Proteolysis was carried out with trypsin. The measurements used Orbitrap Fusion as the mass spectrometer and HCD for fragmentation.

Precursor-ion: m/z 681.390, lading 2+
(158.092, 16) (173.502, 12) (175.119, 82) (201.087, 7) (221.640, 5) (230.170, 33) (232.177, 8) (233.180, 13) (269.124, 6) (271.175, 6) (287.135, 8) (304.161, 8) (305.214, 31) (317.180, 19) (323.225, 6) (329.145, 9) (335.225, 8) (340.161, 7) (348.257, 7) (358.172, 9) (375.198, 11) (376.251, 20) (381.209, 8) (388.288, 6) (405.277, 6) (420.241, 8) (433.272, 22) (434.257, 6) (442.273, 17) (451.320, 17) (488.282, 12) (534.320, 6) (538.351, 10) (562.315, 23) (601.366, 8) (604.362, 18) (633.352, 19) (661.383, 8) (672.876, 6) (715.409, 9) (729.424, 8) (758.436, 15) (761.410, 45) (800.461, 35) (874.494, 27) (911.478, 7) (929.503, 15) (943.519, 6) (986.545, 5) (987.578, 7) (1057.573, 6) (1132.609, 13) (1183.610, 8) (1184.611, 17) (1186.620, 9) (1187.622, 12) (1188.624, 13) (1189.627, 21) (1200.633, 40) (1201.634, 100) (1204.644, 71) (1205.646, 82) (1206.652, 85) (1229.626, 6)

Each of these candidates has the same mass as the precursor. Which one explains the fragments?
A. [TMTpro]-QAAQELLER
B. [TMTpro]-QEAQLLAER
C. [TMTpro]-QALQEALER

B

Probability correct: 0.99
Peak assignments: 158.092 is y1-17 | 175.119 is y1 | 287.135 is y2-17 | 304.161 is y2 | 305.214 is cleaved tag | 329.145 is int EAQ | 358.172 is y3-17 | 375.198 is y3 | 405.277 is a1 | 433.272 is b1 | 488.282 is y4 | 534.320 is a2 | 562.315 is b2 | 601.366 is y5 | 633.352 is b3 | 672.876 is precursor-17^2+ | 729.424 is y6 | 761.410 is b4 | 800.461 is y7 | 874.494 is b5 | 929.503 is y8 | 987.578 is b6
Further peaks fit a co-eluting peptide: [TMTpro]-ALDGYSK[TMTpro] (2+, m/z 681.40): 451.320 is y1 | 538.351 is y2 | 604.362 is b3 | 661.383 is b4 | 758.436 is y4 | 911.478 is b6 | 986.545 is y6